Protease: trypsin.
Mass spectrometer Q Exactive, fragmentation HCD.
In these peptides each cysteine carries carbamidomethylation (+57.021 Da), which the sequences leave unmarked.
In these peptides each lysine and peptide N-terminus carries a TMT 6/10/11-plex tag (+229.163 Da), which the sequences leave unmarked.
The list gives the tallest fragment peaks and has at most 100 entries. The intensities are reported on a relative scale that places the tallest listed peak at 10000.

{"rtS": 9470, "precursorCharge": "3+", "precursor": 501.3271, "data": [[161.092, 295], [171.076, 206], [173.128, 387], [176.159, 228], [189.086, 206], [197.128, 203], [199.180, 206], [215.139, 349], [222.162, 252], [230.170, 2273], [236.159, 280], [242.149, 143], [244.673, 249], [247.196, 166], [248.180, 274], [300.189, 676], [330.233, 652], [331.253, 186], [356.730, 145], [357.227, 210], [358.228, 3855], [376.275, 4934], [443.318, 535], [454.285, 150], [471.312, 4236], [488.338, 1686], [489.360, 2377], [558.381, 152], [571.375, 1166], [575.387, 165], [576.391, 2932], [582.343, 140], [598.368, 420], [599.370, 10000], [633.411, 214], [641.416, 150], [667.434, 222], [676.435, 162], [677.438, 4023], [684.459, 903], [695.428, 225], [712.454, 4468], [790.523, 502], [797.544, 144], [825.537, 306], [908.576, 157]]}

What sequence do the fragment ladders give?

The precursor at m/z 501.3271 with charge 3+ has a neutral mass of 1500.959 Da.

y ladder, starting at 19.018 for water plus a proton, read from the C-terminus:
y1 376.275: +357.257 = K(+229.16)
y2 489.360: +113.085 = L/I
y3 576.391: +87.031 = S
y4 677.438: +101.047 = T
y5 790.523: +113.085 = L/I
Step from the last y ion to MH+: 711.44 = unidentified residues

The b series goes from the N-terminus, and its starting value is a proton (1.007):
b1 358.228: +357.221 = Q with the terminal +229.16
b2 471.312: +113.084 = L/I
b3 599.370: +128.058 = Q
b4 712.454: +113.084 = L/I
b5 825.537: +113.083 = L/I

Match = QLQLITSLK, mass (calc.) = 1500.965 Da. The mass differences alone cannot distinguish L from I.

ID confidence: 99%
Fragment annotation: 161.09 [internal-TS-CO], 171.08 [internal-TS-H2O], 189.09 [internal-TS], 197.13 [internal-IT-H2O], 215.14 [internal-IT], 230.17 [intact tag], 242.15 [internal-LQ], 330.23 [a1+], 358.23 [b1+], 376.28 [y1+], 443.32 [a2+], 454.29 [b2-NH3+], 471.31 [b2+], 489.36 [y2+], 558.38 [y3-H2O+], 571.38 [a3+], 576.39 [y3+], 582.34 [b3-NH3+], 599.37 [b3+], 677.44 [y4+], 684.46 [a4+], 695.43 [b4-NH3+], 712.45 [b4+], 790.52 [y5+], 797.54 [a5+], 825.54 [b5+], 908.58 [b6-H2O+]